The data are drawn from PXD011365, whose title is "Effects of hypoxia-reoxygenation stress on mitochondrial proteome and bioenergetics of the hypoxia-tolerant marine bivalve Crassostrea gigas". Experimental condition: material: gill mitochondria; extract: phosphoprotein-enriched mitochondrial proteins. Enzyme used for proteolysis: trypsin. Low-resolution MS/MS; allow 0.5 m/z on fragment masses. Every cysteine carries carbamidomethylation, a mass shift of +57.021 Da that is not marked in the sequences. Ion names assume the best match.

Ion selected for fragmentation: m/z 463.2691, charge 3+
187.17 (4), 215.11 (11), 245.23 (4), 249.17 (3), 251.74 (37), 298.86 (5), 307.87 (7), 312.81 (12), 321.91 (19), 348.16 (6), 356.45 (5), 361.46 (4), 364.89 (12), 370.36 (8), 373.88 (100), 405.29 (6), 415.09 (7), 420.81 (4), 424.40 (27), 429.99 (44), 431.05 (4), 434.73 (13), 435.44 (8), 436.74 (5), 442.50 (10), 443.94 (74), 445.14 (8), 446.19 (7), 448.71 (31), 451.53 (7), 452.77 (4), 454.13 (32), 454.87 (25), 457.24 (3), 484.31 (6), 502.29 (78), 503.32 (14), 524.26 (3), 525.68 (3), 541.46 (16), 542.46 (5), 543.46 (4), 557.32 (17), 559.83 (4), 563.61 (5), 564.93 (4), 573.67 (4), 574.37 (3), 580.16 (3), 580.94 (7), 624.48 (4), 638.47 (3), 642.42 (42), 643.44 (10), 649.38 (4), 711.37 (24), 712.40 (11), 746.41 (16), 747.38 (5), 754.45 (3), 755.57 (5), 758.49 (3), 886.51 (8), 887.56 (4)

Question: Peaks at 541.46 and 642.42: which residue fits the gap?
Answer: It works out to 100.96, which fits threonine (T) (residue mass 101.05).

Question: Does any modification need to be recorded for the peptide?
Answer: None.

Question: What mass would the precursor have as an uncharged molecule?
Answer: Using (m/z − 1.00728) × 3, the mass is 1386.785 Da.

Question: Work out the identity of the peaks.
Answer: 373.88 y6++, 502.29 y4, 443.94 b8++, 642.42 b6, 251.74 y4++, 424.40 y7++ or b4-H2O, 321.91 b6++, 541.46 b5, 746.41 y6, 503.32 y4 13C, 434.73 b8-H2O++, 364.89 y6-H2O++, 312.81 b6-H2O++, 643.44 b6 13C, 370.36 b7++, 886.51 b8, 484.31 y4-H2O, 405.29 y3, 542.46 b5 13C, 747.38 y6 13C, 887.56 b8 13C, 649.38 y5, 624.48 b6-H2O

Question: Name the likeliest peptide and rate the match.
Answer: LKVTVTPFPTER, 99%

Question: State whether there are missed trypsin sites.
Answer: Yes; the enzyme missed 1, after K2.

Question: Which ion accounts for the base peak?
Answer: That peak, m/z 373.88, is y6++: the last 6 residues (PFPTER), charge 2+.

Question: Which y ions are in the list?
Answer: y3, y4, y5 and y6.